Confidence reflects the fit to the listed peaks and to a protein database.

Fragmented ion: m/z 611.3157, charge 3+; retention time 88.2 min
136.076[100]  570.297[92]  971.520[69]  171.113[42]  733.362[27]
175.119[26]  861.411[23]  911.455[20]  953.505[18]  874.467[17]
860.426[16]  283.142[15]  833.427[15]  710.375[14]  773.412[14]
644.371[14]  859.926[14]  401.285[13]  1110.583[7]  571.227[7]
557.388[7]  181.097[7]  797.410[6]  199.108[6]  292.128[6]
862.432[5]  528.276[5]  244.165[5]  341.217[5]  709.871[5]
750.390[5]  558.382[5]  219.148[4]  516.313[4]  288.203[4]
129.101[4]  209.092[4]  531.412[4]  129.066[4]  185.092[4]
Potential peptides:
1. RIGAGDYQPTEQDILR: 0.99
PTMs: none | Calculated monoisotopic mass: 1830.9224 Da | Backbone bonds with an ion: 10 of 15 | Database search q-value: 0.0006 | Protein match: Guanine nucleotide-binding protein G(o) subunit alpha (Gnao1, P18872) | Protein positions: 162-177 | Taxon: Mus musculus | Cleavage: one end was not made by the enzyme | Residues the ladder does not order: R1-D6
Peak labels: int(GA) = 129.066, immonium Y = 136.076, int(IG) = 171.113, y1 = 175.119, int(PT-H2O) = 181.097, int(PT) = 199.108, y2 = 288.203, int(YQ) = 292.128, y3 = 401.285, y4 = 516.313, b6 = 570.297, y5 = 644.371, b7 = 733.362, y6 = 773.412, a8 = 833.427, b8 = 861.411, y7 = 874.467, y8-H2O = 953.505, y8 = 971.520

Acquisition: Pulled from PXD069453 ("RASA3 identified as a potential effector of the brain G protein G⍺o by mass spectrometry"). The sample analysed here came from Mus musculus. Sample details: material: whole brain lysate immunoprecipitate; treatment: anti-Gαo IP, GDP; dose: 100 µM nucleotide; extract: gel plug in-gel tryptic digest. Proteolysis was carried out with trypsin. MS used: Q Exactive Plus.